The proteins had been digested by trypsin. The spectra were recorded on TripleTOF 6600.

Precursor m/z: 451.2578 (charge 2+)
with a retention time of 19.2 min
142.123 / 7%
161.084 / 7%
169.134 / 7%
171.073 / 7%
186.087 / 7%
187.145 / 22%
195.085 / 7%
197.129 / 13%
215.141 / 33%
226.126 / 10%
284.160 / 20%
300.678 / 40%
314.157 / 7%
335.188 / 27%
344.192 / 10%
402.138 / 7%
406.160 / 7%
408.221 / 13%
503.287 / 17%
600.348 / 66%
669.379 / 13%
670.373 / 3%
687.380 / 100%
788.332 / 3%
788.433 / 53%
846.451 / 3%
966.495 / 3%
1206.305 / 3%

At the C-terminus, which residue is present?
The residue is arginine (R).

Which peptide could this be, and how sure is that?
LTSPQLSR
How sure: confident

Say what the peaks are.
- y4+, 503.287
- y5+, 600.348
- y5++, 300.678
- y6+, 687.380
- y6++, 344.192
- y7+, 788.433
- b2+, 215.141
- y6-H2O+, 669.379
- y6-H2O++, 335.188
- b2-H2O+, 197.129
- b3-H2O+, 284.160
- a2+, 187.145

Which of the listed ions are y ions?
y4, y5, y6 and y7.

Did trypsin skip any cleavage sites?
It has none.

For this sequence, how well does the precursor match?
The deviation from the calculated m/z of 451.2587 is -2.0 ppm.

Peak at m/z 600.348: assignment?
m/z 600.348: y5+, the last 5 residues (PQLSR), charge 1+.